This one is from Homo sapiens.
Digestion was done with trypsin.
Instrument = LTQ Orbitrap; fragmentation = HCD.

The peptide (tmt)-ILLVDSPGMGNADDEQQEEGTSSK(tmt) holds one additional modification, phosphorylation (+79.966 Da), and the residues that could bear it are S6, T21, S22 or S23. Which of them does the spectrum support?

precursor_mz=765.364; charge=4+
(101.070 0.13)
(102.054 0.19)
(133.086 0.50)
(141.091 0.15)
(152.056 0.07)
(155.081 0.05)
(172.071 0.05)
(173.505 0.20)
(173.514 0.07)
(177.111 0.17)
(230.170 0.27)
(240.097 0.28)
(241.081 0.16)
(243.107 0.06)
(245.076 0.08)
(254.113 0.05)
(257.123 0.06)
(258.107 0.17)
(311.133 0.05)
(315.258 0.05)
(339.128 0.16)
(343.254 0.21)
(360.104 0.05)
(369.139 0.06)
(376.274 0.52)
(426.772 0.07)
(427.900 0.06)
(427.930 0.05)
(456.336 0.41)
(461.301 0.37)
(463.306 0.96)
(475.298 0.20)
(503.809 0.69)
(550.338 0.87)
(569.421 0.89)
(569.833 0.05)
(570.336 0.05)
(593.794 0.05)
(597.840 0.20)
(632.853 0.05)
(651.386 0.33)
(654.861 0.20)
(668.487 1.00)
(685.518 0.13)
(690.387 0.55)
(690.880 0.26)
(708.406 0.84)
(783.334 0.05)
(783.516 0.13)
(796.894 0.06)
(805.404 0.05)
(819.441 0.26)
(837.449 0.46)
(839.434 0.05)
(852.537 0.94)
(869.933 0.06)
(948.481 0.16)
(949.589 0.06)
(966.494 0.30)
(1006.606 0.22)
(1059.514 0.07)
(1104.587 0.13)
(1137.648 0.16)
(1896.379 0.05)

The modification lies on S6, hence (tmt)-ILLVDS(ph)PGMGNADDEQQEEGTSSK(tmt). A modification at S6 accounts for y4 at 651.386, y5 at 708.406 and y6 at 837.449, whereas one at T21 does not. Judged by y3 at 550.338, y5 at 708.406 and y6 at 837.449, the fit is to S6 and not to S22. Fits S6, not S23: y2 at 463.306, y3 at 550.338 and y5 at 708.406.

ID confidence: near certain
Annotated peaks: 376.274 -> y1, 463.306 -> y2, 550.338 -> y3, 651.386 -> y4, 708.406 -> y5, 837.449 -> y6, 966.494 -> y7, 343.254 -> b1, 456.336 -> b2, 569.421 -> b3, 668.487 -> b4, 783.516 -> b5, 1104.587 -> b8, 819.441 -> y6-H2O, 948.481 -> y7-H2O, 852.537 -> b6-H3PO4, 949.589 -> b7-H3PO4, 1006.606 -> b8-H3PO4, 1137.648 -> b9-H3PO4, 315.258 -> a1, 155.081 -> int. PG, 172.071 -> int. GN, 240.097 -> int. EQ-H2O, 243.107 -> int. GNA, 245.076 -> int. DE, 257.123 -> int. QQ, 258.107 -> int. EQ, 360.104 -> int. DDE, 101.070 -> Q immonium, 102.054 -> E immonium, 230.170 -> tag ion